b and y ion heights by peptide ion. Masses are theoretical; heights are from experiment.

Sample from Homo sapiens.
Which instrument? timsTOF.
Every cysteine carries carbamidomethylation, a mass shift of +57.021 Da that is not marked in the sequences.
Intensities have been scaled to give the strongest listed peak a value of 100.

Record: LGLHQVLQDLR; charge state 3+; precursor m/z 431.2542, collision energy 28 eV
275.161, 91 (b5(2+))
288.203, 89 (y2)
403.230, 39 (y3)
421.256, 22 (b4)
504.783, 97 (y8(2+))
531.289, 45 (y4)
549.314, 55 (b5)
644.373, 58 (y5)
648.383, 100 (b6)
743.441, 94 (y6)
761.467, 22 (b7)
871.500, 58 (y7)

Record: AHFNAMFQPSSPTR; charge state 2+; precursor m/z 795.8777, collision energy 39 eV
356.172, 57 (b3)
373.219, 33 (y3)
460.251, 39 (y4)
470.215, 32 (b4)
541.252, 31 (b5)
547.283, 100 (y5)
644.336, 83 (y6)
672.292, 62 (b6)
772.395, 19 (y7)
819.361, 50 (b7)
919.463, 51 (y8)
947.419, 21 (b8)
1050.504, 21 (y9)
1121.541, 56 (y10)
1131.504, 26 (b10)
1235.584, 32 (y11)
1382.652, 15 (y12)

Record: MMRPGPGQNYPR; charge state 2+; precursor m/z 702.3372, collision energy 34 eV
516.242, 56 (b4)
670.316, 26 (b6)
677.337, 72 (y5)
727.338, 41 (b7)
734.358, 23 (y6)
831.411, 89 (y7)
888.432, 100 (y8)

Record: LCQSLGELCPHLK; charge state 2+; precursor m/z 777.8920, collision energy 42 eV
274.122, 78 (b2)
489.213, 41 (b4)
494.309, 77 (y4)
654.339, 76 (y5)
767.423, 100 (y6)
901.445, 28 (b8)
953.487, 52 (y8)
1066.571, 72 (y9)
1281.662, 89 (y11)

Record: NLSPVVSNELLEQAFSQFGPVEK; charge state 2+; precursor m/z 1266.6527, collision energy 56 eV
228.134, 67 (b2)
276.155, 89 (y2)
315.166, 29 (b3)
412.219, 78 (b4)
472.277, 30 (y4)
511.287, 100 (b5)
529.298, 91 (y5)
610.356, 34 (b6)
676.366, 55 (y6)
697.388, 98 (b7)
804.425, 68 (y7)
891.457, 45 (y8)
940.473, 86 (b9)
1038.526, 90 (y9)
1053.557, 21 (b10)
1109.563, 68 (y10)
1237.621, 35 (y11)
1295.684, 38 (b12)
1366.664, 90 (y12)
1479.748, 31 (y13)
1494.780, 29 (b14)

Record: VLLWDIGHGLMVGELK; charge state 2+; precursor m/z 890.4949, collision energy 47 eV
260.197, 79 (y2)
446.261, 64 (y4)
512.323, 55 (b4)
627.350, 67 (b5)
676.370, 100 (y6)
846.475, 58 (y8)
983.534, 65 (y9)
1040.556, 59 (y10)
1104.620, 27 (b10)
1153.640, 47 (y11)
1268.667, 49 (y12)

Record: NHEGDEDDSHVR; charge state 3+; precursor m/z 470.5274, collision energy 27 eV
249.643, 44 (y4(2+))
252.109, 66 (b2)
274.187, 68 (y2)
364.670, 100 (y6(2+))
411.246, 94 (y3)
438.173, 32 (b4)
486.704, 60 (y8(2+))
498.278, 7 (y4)
515.215, 46 (y9(2+))
553.200, 87 (b5)
613.305, 67 (y5)
682.243, 17 (b6)
728.332, 54 (y6)
797.270, 36 (b7)
857.375, 62 (y7)
912.297, 44 (b8)
972.402, 7 (y8)
999.329, 55 (b9)
1029.423, 35 (y9)
1158.466, 8 (y10)

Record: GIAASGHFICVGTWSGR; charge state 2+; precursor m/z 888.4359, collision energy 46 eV
242.150, 81 (b3)
594.299, 13 (b7)
663.321, 100 (y6)
741.368, 52 (b8)
762.389, 17 (y7)
854.452, 67 (b9)
922.420, 52 (y8)
1035.504, 67 (y9)
1113.551, 47 (b11)
1376.653, 93 (y12)

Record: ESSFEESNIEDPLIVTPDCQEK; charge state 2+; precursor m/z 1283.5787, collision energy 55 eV
451.182, 100 (b4)
580.225, 87 (b5)
709.268, 85 (b6)
776.324, 35 (y6)
796.300, 87 (b7)
877.372, 64 (y7)
976.440, 87 (y8)
1023.427, 44 (b9)
1089.525, 95 (y9)
1152.469, 45 (b10)
1299.661, 20 (y11)
1689.785, 93 (b15)

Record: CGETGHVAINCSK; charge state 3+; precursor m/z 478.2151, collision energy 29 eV
394.175, 11 (y3)
396.208, 13 (y7(2+))
493.248, 45 (y9(2+))
505.171, 30 (b5)
508.218, 23 (y4)
520.235, 11 (b10(2+))
543.772, 73 (y10(2+))
608.293, 36 (y11(2+))
621.302, 27 (y5)
636.804, 32 (y12(2+))
642.230, 30 (b6)
692.340, 100 (y6)
791.408, 55 (y7)
812.336, 71 (b8)
985.488, 31 (y9)

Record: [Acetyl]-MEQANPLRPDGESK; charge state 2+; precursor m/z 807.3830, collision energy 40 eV
303.101, 82 (b2)
363.187, 70 (y3)
420.209, 96 (y4)
431.159, 50 (b3)
502.197, 47 (b4)
535.236, 60 (y5)
616.240, 19 (b5)
632.289, 48 (y6)
713.292, 59 (b6)
788.390, 88 (y7)
901.474, 33 (y8)
982.477, 56 (b8)
998.527, 100 (y9)
1112.569, 20 (y10)
1183.607, 29 (y11)
1194.557, 20 (b10)
1311.665, 29 (y12)